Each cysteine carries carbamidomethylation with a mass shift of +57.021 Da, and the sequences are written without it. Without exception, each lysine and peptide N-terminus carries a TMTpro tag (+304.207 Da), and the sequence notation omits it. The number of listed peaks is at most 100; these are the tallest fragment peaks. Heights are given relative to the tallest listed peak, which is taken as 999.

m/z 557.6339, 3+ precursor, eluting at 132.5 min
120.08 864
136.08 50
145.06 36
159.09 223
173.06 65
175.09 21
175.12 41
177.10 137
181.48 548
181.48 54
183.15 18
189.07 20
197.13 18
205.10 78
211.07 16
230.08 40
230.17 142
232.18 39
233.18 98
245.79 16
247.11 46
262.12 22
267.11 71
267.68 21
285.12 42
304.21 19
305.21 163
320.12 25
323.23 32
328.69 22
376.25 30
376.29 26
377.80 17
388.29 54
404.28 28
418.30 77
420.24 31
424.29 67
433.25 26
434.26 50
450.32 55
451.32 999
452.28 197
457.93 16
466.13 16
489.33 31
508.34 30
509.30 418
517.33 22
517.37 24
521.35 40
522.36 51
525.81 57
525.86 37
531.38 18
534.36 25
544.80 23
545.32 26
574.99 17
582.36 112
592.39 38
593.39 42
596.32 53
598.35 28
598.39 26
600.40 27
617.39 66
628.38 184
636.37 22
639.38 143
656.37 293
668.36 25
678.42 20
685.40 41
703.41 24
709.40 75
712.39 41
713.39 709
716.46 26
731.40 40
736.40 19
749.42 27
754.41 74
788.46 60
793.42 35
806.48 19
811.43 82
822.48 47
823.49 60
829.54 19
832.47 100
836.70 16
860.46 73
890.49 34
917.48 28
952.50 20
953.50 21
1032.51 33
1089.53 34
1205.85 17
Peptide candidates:
1. FGFGFGN[+0.9840]GMK, probability 0.99
Theoretical neutral mass: 1669.8783 Da
Precursor error: +0.9 ppm
Share of listed intensity explained: 61%
Bonds covered: 9 of 9
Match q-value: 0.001
Residues the ladder does not order: none
Fragment annotation:
mz,ion
120.08,imm(F)
145.06,GN[+0.9840]-CO internal
173.06,GN[+0.9840] internal
177.10,GF-CO internal
189.07,GM internal
205.10,GF internal
230.08,GN[+0.9840]G internal
262.12,GFG internal
305.21,tag ion
320.12,FGN[+0.9840] internal
424.29,a1
451.32,y1
452.28,b1
509.30,b2
582.36,y2
628.38,a3
639.38,y3
656.37,b3
685.40,a4
713.39,b4
736.40,y4-H2O
754.41,y4
811.43,y5
832.47,a5
860.46,b5
917.48,b6
1032.51,b7
1089.53,b8

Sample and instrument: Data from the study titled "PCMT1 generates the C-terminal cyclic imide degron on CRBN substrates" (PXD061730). The study's record names Homo sapiens and Mus musculus. The study tests whether the enzyme PCMT1 forms the C-terminal cyclic imide degron recognised by cereblon (CRBN), and how PCMT1 and CRBN regulate substrates such as GLUL and PPA1. The deposited runs are high-pH fractions of one TMT-multiplexed proteome of hippocampus from wild-type and Crbn knockout mice, with 4 mice per genotype. Experimental condition: run type: fraction series; material: hippocampus; tmt channels: wild type and Crbn knockout mice (4 each); fraction: 7. Digestion protease: trypsin. Setup: Orbitrap Eclipse, HCD.